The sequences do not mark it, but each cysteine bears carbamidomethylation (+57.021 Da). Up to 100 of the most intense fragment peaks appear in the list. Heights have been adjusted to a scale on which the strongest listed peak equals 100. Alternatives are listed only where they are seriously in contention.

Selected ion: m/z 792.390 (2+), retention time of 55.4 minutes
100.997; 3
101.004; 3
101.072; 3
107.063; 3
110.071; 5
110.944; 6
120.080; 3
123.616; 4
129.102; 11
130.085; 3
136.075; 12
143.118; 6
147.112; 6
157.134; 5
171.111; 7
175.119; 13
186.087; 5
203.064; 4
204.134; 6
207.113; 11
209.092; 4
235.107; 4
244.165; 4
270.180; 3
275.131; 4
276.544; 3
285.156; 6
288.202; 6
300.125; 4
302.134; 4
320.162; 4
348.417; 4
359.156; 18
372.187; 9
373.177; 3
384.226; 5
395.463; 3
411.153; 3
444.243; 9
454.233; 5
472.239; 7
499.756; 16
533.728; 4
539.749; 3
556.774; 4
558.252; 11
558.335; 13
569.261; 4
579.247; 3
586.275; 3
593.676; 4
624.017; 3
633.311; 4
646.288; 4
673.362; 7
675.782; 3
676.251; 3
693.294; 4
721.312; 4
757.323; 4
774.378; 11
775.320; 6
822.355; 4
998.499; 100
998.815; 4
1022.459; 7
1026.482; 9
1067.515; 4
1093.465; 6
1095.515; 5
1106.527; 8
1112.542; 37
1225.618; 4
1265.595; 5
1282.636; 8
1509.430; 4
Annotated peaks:
143.118  internal-GL-CO
171.111  internal-GL
175.119  y1+
203.064  b2+
270.180  internal-VGL
285.156  internal-GLN
288.202  y2+
302.134  b3+
359.156  b4+
384.226  internal-VGLN
444.243  a5+
454.233  b5-H2O+
472.239  b5+
499.756  y9++
556.774  y10++
558.335  y5+
569.261  b6-NH3+
633.311  y12-NH3++
673.362  y6+
998.499  y9+
1095.515  y10-NH3+
1112.542  y10+
1225.618  y11+
1282.636  y12+
Candidate: SDVGLNPNNDGNVIR [99%]
Mods: none | Formula: C64H106N22O25 | Explained intensity: 53% | Bond coverage: 9 of 14 | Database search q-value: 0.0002 | Neutral mass: 1582.765 Da | Stretches of unproven order: S1-D2, P7-N9, G11-V13

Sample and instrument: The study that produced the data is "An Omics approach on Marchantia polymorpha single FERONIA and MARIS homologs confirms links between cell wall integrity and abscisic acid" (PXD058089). The biological source of the sample is Marchantia polymorpha. Experimental condition: run type: fraction series; material: thallus with rhizoids; pooled conditions: Tak-1, Tak-2, Mpfer-1, Mpmri-1; extract: strong cation exchange fractionation; fraction: SCX fraction 6. Proteins were digested with trypsin. Run on Q Exactive Plus, fragmented with HCD.